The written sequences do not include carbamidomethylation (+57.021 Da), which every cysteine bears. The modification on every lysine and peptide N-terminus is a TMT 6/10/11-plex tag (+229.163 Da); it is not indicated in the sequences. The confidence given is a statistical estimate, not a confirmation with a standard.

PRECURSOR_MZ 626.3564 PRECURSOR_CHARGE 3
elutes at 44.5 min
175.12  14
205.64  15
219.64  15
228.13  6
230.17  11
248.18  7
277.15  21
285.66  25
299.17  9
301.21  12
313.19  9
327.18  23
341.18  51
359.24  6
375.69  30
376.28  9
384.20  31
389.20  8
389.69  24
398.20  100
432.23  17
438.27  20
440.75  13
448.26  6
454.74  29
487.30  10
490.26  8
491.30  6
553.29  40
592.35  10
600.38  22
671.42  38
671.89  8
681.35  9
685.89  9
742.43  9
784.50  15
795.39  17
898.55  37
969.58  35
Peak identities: 175.12 y(1), 359.24 y(3), 487.30 y(4), 600.38 y(5), 671.42 y(6), 784.50 y(7), 898.55 y(8), 969.58 y(9), 301.21 b(1), 438.27 b(2), 219.64 b(2) 2+, 553.29 b(3), 277.15 b(3) 2+, 681.35 b(4), 341.18 b(4) 2+, 795.39 b(5), 398.20 b(5) 2+, 454.74 b(6) 2+, 490.26 b(7) 2+, 389.20 b(5)-H2O 2+, 389.69 b(5)-NH3 2+, 228.13 internal NL, 299.17 internal NLA, 313.19 internal ALQ, 230.17 tag ion
Candidates:
1. AHDQNLANLALQALR - secure
Molecular formula: C78[13C]4H138N25[15N]O24
Calculated mass: 1876.0482 Da
Precursor mass error: -0.4 ppm
Share of listed intensity explained: 72%
Source protein: Gap junction gamma-2 protein (Gjc2, Q80XF7)
Position in protein: 344-358
Residues whose order the peaks leave open: A13-L14

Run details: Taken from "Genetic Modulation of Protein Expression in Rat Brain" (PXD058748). The material is from Rattus norvegicus. Sample details: material: whole brain. Digestion was done with trypsin. The peptide ions were fragmented by HCD; the mass spectrometer was Orbitrap Fusion.